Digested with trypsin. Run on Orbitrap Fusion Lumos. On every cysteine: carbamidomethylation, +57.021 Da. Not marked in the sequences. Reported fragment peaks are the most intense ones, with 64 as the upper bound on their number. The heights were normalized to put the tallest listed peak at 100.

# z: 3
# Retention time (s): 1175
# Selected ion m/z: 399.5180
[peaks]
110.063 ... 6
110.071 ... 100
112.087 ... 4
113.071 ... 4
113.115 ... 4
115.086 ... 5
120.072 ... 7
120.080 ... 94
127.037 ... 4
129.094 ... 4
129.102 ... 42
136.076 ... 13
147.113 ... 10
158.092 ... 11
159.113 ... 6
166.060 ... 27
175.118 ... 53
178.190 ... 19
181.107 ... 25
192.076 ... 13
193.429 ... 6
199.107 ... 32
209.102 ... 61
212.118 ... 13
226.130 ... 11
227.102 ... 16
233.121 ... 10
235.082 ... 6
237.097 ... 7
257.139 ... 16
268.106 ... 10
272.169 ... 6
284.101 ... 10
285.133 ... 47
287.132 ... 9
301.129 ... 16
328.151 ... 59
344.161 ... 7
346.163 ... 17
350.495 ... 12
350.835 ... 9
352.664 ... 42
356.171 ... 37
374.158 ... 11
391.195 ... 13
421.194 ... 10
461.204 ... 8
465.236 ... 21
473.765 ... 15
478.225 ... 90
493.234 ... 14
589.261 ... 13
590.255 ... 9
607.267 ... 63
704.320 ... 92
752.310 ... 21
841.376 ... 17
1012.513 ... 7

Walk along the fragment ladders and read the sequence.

From precursor m/z 399.5180 and charge 3+, the neutral mass comes to 1195.532 Da.

Reading from the C-terminal end, the y series starts at water plus a proton (19.018):
y1 175.118: +156.100 = R
y3 391.195: +216.077 = a gap that fits D + T, or E + S (order open)
y4 478.225: +87.030 = S
y5 607.267: +129.042 = E
y6 704.320: +97.053 = P
y7 841.376: +137.056 = H
Final y -> MH+: 355.16 = a gap, left open

From a start of one proton (1.007), the b ions read from the N-terminal end:
b2 285.133: +284.126 = a gap that fits F + H (order open)
b3 356.171: +71.038 = A
b4 493.234: +137.063 = H

What the steps support is [gap 284.126]AHPES[gap 216.077]R; they leave the rest open.

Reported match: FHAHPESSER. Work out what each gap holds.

The gap of 284.126 is FH, calculated 284.127.
The gap of 216.077 is SE, calculated 216.075.
Whole peptide: calculated 1195.537 Da, measured 1195.532.

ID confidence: confident, 99%
Fragment assignments:
ion	m/z
y1	175.118
y3	391.195
y4	478.225
y5	607.267
y6	704.320
y6^2+	352.664
y7	841.376
y7^2+	421.194
y9^3+	350.495
b2	285.133
b3	356.171
b4	493.234
y1-17	158.092
y2-17	287.132
y4-17	461.204
y5-18	589.261
a2	257.139
a4	465.236
int HA-28	181.107
int PE-28	199.107
int HA	209.102
int PE	227.102
int HAH	346.163
imm(H)	110.071
imm(R-17)	112.087
imm(F)	120.080